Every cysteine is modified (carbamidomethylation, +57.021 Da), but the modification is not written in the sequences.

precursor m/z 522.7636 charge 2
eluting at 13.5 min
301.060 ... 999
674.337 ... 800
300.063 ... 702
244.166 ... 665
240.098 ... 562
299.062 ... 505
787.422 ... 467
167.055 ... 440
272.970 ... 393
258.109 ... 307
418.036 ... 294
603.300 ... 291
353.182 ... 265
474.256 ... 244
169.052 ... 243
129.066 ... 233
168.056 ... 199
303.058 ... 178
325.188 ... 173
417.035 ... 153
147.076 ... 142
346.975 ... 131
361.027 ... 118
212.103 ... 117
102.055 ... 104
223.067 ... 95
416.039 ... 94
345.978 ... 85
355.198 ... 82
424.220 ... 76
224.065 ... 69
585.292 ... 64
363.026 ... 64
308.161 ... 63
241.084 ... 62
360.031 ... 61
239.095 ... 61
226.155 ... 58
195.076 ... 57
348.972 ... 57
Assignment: EQIAETEPK
Certainty: 99%
Molecular formula: C44H73N11O18
Bonds covered: 5 of 8
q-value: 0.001
Source protein: Bromodomain adjacent to zinc finger domain protein 1A (baz1a.L, A0A1L8FAQ0)
Organism: Xenopus laevis
Precursor neutral mass: 1043.513 Da
Order not fixed by the main ion series: E1-Q2, T6-E7, P8-K9
Identified fragments: 102.055 = a1 | 226.155 = y2-H2O | 240.098 = b2-H2O | 241.084 = b2-NH3 | 244.166 = y2 | 258.109 = b2 | 353.182 = b3-H2O | 355.198 = y3-H2O | 424.220 = b4-H2O | 474.256 = y4 | 585.292 = y5-H2O | 603.300 = y5 | 674.337 = y6 | 787.422 = y7

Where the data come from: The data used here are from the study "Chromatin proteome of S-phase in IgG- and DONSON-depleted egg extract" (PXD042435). Sample from Xenopus laevis. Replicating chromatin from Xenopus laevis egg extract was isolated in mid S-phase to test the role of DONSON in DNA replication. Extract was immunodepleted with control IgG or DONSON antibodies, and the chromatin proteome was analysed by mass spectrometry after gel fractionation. Sample conditions: material: egg extract replicating chromatin; fraction: band 03. For digestion, trypsin was used. Which instrument? Orbitrap Fusion Lumos.